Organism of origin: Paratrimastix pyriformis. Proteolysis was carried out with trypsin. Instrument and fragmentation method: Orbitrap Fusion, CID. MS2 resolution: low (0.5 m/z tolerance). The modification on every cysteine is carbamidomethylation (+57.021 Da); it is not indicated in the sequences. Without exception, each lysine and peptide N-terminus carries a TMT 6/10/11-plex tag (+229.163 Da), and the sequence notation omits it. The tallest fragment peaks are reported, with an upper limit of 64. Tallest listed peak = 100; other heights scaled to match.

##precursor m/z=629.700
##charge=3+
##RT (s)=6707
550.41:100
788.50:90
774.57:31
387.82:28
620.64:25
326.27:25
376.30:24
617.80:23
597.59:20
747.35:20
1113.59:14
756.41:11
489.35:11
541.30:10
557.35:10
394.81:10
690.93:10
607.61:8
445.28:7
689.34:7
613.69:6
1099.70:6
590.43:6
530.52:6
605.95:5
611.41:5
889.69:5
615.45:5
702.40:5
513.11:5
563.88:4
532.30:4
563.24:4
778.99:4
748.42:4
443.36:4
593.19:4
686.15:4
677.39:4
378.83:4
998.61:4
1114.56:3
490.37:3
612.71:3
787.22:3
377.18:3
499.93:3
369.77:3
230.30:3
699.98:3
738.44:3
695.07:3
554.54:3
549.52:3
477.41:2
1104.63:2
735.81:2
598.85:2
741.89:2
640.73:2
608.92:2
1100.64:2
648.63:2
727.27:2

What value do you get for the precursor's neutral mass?
It comes to 1886.078 Da, via (m/z − 1.00728) × 3.

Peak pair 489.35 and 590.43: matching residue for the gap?
The two peaks differ by 101.08; this matches threonine (T), residue mass 101.05.

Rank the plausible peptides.
SSVEGVPLDPSTLK [near certain, 99%]

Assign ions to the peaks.
y(1) 376.30; y(2) 489.35; y(3) 590.43; y(4) 677.39; y(5) 774.57; y(5)(2+) 387.82; y(6) 889.69; y(6)(2+) 445.28; y(8) 1099.70; y(8)(2+) 550.41; b(5) 689.34; b(6) 788.50; b(6)(2+) 394.81; b(7)(2+) 443.36; b(8) 998.61; b(8)(2+) 499.93; b(9) 1113.59; b(9)(2+) 557.35; b(10)(2+) 605.95; b(12)(2+) 699.98; y(8)-H2O(2+) 541.30; b(12)-H2O(2+) 690.93; b(13)-H2O(2+) 747.35; b(13)(2+) or y(5)-H2O 756.41; y(1) iso1 377.18; y(2) iso1 490.37; y(8) iso1 1100.64; b(9) iso1 1114.56

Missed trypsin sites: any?
Zero.

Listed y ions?
y1, y2, y3, y4, y5, y6 and y8.